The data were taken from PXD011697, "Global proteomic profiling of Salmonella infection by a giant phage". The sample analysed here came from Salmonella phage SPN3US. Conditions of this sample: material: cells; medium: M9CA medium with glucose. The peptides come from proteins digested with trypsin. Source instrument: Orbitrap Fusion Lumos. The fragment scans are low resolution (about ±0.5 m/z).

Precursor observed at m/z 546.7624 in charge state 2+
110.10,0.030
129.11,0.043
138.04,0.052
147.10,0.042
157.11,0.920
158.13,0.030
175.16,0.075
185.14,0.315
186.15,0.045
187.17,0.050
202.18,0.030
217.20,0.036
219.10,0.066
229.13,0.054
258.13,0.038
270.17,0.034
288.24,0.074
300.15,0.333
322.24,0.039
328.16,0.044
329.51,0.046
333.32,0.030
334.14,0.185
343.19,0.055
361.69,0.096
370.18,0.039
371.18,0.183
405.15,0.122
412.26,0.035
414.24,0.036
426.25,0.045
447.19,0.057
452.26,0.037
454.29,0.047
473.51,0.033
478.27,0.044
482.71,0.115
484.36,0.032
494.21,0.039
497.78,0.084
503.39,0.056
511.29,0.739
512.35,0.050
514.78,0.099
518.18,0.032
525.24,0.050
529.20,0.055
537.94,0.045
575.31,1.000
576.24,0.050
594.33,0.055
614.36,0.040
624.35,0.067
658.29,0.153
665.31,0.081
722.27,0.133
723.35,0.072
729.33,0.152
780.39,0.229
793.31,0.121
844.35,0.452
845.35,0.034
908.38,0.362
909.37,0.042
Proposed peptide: AIDAM[Oxidation]PGVM[Oxidation]R [99%]
PTMs: oxidation on M5 and oxidation on M9 | Chemical formula: C44H77N13O15S2 | Mass error: -0.1 ppm | Bond coverage: 8 of 9 | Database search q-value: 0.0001 | Measured neutral mass: 1091.510 Da
Identified fragments: y_5+ at 575.31, a_2+ or y_1-H2O+ at 157.11, y_9++ at 511.29, y_8+ at 908.38, b_3+ at 300.15, b_2+ at 185.14, b_4+ at 371.18, y_6+ at 722.27, y_7+ at 793.31, y_6++ at 361.69, y_1+ at 175.16, y_6+ isotope at 723.35, a_4+ at 343.19, y_5+ isotope at 576.24, y_4+ at 478.27, y_8+ isotope at 909.37, y_2+ at 322.24, b_5+ at 518.18